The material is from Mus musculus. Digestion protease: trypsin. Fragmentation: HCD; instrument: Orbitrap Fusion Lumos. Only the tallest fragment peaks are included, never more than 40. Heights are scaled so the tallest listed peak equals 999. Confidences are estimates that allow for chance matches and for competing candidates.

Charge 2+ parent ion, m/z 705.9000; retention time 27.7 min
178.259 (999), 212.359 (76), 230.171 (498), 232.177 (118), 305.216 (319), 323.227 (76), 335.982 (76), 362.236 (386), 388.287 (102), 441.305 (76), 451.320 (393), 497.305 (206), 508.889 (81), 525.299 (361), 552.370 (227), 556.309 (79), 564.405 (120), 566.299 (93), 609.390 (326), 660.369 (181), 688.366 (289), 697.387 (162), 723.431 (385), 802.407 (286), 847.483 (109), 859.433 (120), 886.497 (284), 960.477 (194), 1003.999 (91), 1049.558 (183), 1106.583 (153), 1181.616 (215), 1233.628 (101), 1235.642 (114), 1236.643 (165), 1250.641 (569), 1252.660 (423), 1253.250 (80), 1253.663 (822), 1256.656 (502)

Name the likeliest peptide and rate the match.
(+304.21)-GYYNGTK(+304.21) [secure]

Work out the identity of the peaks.
451.320 is y1, 362.236 is b1, 723.431 is y4, 525.299 is b2, 609.390 is y3, 305.216 is tag ion, 688.366 is b3, 802.407 is b4, 886.497 is y5, 552.370 is y2, 497.305 is a2, 960.477 is b6, 1049.558 is y6, 660.369 is a3, 697.387 is prec-NH3 2+, 859.433 is b5

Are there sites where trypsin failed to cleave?
The peptide contains none.

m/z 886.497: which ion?
The ion y5 accounts for m/z 886.497: the last 5 residues (YNGTK), charge 1+.

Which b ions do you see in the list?
b1, b2, b3, b4, b5 and b6.